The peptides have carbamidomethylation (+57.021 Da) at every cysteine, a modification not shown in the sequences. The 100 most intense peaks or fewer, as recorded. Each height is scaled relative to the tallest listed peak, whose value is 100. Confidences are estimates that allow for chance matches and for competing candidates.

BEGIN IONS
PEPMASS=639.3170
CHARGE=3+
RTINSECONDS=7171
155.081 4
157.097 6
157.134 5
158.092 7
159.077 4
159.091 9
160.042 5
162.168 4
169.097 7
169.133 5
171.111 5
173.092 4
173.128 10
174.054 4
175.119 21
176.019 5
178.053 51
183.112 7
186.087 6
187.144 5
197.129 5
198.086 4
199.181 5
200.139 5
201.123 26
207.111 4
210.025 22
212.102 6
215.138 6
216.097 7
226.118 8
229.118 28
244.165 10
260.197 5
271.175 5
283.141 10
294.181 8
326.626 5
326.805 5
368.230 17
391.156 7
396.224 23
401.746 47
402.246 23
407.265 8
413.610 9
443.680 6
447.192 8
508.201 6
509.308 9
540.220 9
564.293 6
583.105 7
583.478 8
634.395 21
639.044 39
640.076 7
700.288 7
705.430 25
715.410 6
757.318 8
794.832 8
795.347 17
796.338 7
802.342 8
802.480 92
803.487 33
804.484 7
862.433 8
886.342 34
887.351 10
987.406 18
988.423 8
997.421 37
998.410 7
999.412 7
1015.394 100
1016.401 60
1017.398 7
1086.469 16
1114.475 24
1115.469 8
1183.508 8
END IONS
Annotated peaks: 157.097 is a2 | 186.087 is internal-AGG | 226.118 is internal-PAG | 283.141 is internal-PAGG | 294.181 is y2 | 396.224 is internal-PAGGI | 401.746 is y8++ | 402.246 is y8++ iso1 | 407.265 is y3 | 443.680 is b8++ | 508.201 is b9++ | 509.308 is internal-PAGGIL | 634.395 is y6 | 700.288 is b6 | 705.430 is y7 | 757.318 is b7 | 802.480 is y8 | 803.487 is y8 iso1 | 804.484 is y8 iso2 | 987.406 is a9 | 1015.394 is b9 | 1016.401 is b9 iso1 | 1017.398 is b9 iso2
Putative peptide: SPDREDGEEVPAGGILFK
Estimated confidence: confident, 99%
Lower-ranked matches: none
Modified residues: none; Chemical formula: C83H130N22O30; Calculated mass: 1914.9323 Da; Share of listed intensity explained: 46%; Backbone bonds with an ion: 9 of 17; Protein: Synemin (Synm, Q70IV5); Protein positions: 1049-1066; Species: Mus musculus; Measured neutral mass: 1914.929 Da

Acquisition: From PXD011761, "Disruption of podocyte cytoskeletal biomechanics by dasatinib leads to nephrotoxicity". Sample organism: Mus musculus. Experimental condition: strain: conditionally immortalized mouse podocyte line; material: differentiated podocytes (cultured cells); treatment: dasatinib; dose: 2 µM; time: 1 h treatment; extract: phosphotyrosine immunoprecipitation, in-gel trypsin digest. The digesting enzyme was trypsin. These spectra were measured on Q Exactive.